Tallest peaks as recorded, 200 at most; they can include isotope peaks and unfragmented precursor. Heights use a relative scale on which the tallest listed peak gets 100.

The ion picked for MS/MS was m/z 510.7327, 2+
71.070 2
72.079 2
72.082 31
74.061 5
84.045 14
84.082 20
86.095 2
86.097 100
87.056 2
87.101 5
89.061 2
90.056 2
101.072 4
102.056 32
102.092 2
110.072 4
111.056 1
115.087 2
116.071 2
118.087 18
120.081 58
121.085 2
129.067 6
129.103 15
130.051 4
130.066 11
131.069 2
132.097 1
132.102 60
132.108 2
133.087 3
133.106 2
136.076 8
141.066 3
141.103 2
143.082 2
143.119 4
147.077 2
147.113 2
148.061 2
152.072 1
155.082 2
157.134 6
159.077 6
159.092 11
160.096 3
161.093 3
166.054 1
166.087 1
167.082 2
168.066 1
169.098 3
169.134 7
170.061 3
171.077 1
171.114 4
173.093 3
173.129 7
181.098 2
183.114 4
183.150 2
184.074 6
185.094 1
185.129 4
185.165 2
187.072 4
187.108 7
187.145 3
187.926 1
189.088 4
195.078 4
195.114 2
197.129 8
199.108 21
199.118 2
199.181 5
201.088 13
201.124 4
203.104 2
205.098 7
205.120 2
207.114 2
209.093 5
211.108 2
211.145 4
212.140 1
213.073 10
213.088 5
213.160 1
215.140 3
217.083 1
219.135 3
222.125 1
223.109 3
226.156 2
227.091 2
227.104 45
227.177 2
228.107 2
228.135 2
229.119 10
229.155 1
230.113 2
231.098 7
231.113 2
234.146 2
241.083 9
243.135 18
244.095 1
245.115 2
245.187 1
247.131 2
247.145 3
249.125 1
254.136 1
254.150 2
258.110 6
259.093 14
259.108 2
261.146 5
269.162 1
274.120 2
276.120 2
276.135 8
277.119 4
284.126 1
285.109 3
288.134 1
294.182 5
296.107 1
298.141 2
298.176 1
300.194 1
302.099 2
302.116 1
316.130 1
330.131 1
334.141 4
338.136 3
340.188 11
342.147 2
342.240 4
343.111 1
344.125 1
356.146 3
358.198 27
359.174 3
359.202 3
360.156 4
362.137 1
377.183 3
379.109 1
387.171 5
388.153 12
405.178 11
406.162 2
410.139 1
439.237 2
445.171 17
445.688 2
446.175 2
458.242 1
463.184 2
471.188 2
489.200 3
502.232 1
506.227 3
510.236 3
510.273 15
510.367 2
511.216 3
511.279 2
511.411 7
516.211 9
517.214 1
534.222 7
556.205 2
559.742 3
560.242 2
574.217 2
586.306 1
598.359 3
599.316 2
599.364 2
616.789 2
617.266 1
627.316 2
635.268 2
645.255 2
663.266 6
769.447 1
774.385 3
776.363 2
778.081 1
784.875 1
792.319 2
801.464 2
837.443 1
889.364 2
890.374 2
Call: EEFGAEPEL
Confidence: 0.99
Mods: none; Theoretical neutral mass: 1019.4448 Da; Bonds covered: 7 of 8; Organism: Homo sapiens; Residues the ladder does not order: none
Ions assigned:
y1 132.102
y2 261.146
y3 358.198
b2 259.093
b3 406.162
b4 463.184
b5 534.222
b6 663.266
b8 889.364
y2-18 243.135
y3-18 340.188
b2-18 241.083
b3-18 388.153
b4-18 445.171
b5-18 516.211
b6-18 645.255
a1 102.056
a2 231.098
a5 506.227
a6 635.268
GA-28 internal 101.072
GA internal 129.067
AE-28 internal 173.093
EP-28 internal 199.108
AE internal 201.088
FG internal 205.098
EP-18 internal 209.093
EP internal 227.104
EF-28 internal 249.125
GAE internal 258.110
EF-18 internal 259.108
FGA internal 276.135
EF internal 277.119
AEP internal 298.141
EFG-18 internal 316.130
EFG internal 334.141
EPE-18 internal 338.136
EPE internal 356.146
EFGA internal 405.178
E-18 immonium 84.045
L/I immonium 86.097
F immonium 120.081
L/I immonium+i 87.101
F immonium+i 121.085
y1+i 133.106
EP internal+i 228.107
y3+i 359.202
b4-18+i 446.175
b5-18+i 517.214
b8+i 890.374

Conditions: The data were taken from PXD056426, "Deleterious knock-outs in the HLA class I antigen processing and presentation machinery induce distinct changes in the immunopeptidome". Species sampled: Homo sapiens. Sample details: strain: HAP1; material: cultured cells; extract: HLA class I immunopeptides (W6/32 immunoprecipitation). Protease: none. Note that the data were acquired on Q Exactive HF with HCD fragmentation.